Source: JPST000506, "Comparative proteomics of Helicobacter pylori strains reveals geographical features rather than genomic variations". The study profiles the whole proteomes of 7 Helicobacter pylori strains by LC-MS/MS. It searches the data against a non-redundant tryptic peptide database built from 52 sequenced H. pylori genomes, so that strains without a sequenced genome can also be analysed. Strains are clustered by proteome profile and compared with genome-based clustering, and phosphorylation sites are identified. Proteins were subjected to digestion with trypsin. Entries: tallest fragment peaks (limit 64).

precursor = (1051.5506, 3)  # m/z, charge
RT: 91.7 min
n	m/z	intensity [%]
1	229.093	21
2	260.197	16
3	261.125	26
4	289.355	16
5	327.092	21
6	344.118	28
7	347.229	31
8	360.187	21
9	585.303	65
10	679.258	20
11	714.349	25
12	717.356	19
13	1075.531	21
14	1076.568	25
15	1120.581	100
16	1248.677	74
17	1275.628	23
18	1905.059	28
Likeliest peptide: NNDKIEFLTPYVVEEIKGDASGVSSLSIK (prob. 0.90)
Theoretical neutral mass: 3151.6289 Da
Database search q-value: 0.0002
From protein: Thioredoxin reductase (trxB, P56431)
Protein positions: 190-218
Neutral mass: 3151.630 Da
Residues the ladder does not order: K4-I5, F7-T9, P10-I16, G18-L26, I28-K29
Ions assigned:
| m/z | ion |
|---|---|
| 260.20 | y2 |
| 347.23 | y3 |
| 1120.58 | y12 |
| 1248.68 | y13 |
| 229.09 | b2 |
| 344.12 | b3 |
| 585.30 | b5 |
| 714.35 | b6 |
| 1075.53 | b9 |
| 327.09 | b3-NH3 |
| 261.13 | internal-PY |
| 360.19 | internal-PYV |